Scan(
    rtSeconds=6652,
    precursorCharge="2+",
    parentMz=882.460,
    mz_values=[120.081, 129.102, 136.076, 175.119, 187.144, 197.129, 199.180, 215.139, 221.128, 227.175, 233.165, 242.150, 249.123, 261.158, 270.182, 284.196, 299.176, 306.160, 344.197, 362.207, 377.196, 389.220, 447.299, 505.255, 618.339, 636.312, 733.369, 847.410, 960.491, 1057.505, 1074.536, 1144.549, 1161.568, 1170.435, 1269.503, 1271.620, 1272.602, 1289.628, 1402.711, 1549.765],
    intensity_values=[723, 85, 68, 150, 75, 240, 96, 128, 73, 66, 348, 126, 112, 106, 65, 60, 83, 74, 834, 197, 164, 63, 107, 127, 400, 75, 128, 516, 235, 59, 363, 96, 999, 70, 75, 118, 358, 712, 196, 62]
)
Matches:
1. LTFIQSNINDLQAMR (almost certain)
PTMs: none
Formula: C76H126N22O24S
Theoretical neutral mass: 1762.9036 Da
Backbone bonds with an ion: 13 of 14
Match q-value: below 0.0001
Protein match: UDP-glucose 4-epimerase (galE, A0AAI8MNU2)
Protein positions: 54-68
Precursor neutral mass: 1762.905 Da
Order not fixed by the main ion series: L1-T2
Marked peaks:
y(10) 1161.568
b(3)-H2O 344.197
Imm-F 120.081
y(11) 1289.628
y(7) 847.410
y(5) 618.339
y(9) 1074.536
y(11)-NH3 1272.602
int FI-CO 233.165
b(2)-H2O 197.129
y(8) 960.491
b(3) 362.207
y(12) 1402.711
y(3) 377.196
y(1) 175.119
y(6) 733.369
b(2) 215.139
y(4) 505.255
int IQ 242.150
y(11)-H2O 1271.620
int TF 249.123
int FI 261.158
y(10)-NH3 1144.549
y(11)-H2O(2+) 636.312
a(2) 187.144
y(2) 306.160
int TF-CO 221.128
int FIQ 389.220
y(9)-NH3 1057.505

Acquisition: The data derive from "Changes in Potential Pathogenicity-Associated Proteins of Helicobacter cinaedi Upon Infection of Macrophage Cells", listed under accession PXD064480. Source species: Helicobacter cinaedi CCUG 18818 = ATCC BAA-847. Experimental condition: strain: ATCC BAA-847. Enzymatic digestion was performed using trypsin. The experiment used Q Exactive HF as its mass spectrometer.